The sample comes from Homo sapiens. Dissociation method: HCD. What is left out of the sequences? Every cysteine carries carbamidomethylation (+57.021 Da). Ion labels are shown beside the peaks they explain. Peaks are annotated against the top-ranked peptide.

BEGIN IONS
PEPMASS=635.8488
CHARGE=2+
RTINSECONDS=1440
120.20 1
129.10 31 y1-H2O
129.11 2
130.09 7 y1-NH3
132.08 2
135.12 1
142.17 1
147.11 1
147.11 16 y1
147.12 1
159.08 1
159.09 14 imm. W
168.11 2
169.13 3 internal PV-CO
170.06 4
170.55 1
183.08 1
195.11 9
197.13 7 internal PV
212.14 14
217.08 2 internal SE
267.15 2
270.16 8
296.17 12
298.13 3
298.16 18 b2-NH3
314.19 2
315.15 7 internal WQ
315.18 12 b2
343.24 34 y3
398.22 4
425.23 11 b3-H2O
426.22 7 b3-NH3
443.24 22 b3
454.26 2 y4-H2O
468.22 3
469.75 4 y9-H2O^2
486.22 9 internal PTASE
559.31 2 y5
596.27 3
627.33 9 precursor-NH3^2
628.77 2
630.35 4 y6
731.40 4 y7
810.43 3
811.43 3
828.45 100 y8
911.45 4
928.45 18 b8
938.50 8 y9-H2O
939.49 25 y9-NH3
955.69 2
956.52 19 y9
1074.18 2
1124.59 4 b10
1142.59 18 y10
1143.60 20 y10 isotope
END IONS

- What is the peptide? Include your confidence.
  {"KWQPTASEPVK": "very strong"}

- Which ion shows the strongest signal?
  The peak at m/z 828.45 is the ion y8, which here means the last 8 residues (PTASEPVK), charge 1+.

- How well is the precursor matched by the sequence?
  Theoretical m/z 635.8431; mass error +8.9 ppm.